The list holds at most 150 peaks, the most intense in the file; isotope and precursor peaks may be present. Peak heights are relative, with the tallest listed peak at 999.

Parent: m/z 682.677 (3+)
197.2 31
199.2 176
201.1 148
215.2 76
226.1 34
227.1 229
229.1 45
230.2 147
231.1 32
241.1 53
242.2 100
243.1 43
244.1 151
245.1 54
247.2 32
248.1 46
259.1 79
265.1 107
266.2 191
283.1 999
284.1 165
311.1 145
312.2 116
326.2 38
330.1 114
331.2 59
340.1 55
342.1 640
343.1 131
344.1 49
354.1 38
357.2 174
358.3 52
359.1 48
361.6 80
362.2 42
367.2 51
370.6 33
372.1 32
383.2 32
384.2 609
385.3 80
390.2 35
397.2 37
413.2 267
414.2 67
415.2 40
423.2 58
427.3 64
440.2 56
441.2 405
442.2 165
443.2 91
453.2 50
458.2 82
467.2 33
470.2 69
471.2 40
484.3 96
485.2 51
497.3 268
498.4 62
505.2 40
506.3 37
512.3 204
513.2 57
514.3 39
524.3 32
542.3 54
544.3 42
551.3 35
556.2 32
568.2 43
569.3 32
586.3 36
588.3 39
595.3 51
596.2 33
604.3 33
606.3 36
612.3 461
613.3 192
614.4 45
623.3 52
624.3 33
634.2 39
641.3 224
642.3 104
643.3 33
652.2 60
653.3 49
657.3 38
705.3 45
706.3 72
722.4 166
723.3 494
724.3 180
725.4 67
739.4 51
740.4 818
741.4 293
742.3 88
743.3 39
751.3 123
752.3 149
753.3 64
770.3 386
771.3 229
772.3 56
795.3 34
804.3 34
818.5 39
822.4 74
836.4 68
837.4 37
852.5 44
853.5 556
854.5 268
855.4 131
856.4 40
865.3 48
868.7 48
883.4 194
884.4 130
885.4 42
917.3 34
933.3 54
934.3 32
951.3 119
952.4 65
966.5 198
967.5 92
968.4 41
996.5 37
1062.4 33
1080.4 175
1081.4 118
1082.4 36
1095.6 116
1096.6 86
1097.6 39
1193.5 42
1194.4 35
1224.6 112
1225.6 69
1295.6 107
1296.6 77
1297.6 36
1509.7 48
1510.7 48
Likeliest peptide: FYPEDVAEELIQDITQK[Label:13C(6)15N(2)], 0.99
Molecular formula: C86[13C]6H140N18[15N]2O32; Monoisotopic mass: 2045.0085 Da; Protein match: Ezrin (EZR, P15311); Order taken from the database: F1-Y2, P3-E4, Q16-K17
Peak identities: y2-H2O at 265.1, y2-NH3 at 266.2, y2 at 283.1, b2 at 311.1, y3 at 384.2, y3 iso1 at 385.3, b3-H2O at 390.2, y4 at 497.3, y4 iso1 at 498.4, y5-NH3 at 595.3, y5 at 612.3, y5 iso1 at 613.3, b5-H2O at 634.2, b5 at 652.2, y6-H2O at 722.4, y6-NH3 or a6 at 723.3, y6 at 740.4, y6 iso1 at 741.4, b6 at 751.3, b7 at 822.4, y7-NH3 at 836.4, y7-NH3 iso1 at 837.4, y7 at 853.5, y7 iso1 at 854.5, b8 at 951.3, b8 iso1 at 952.4, y8 at 966.5, y8 iso1 at 967.5, b9 at 1080.4, b9 iso1 at 1081.4, y9 at 1095.6, y9 iso1 at 1096.6, b10 at 1193.5, b10 iso1 at 1194.4, y10 at 1224.6, y10 iso1 at 1225.6, y11 at 1295.6, y11 iso1 at 1296.6, y13 at 1509.7, y13 iso1 at 1510.7

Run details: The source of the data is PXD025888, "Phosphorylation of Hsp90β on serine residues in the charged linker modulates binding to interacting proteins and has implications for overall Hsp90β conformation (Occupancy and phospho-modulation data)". The sample was taken from Homo sapiens. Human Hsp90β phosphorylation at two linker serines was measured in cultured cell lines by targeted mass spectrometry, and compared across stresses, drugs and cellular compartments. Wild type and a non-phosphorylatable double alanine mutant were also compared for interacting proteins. The peptides were measured on Orbitrap Fusion. Fragment tolerance: 0.5 m/z.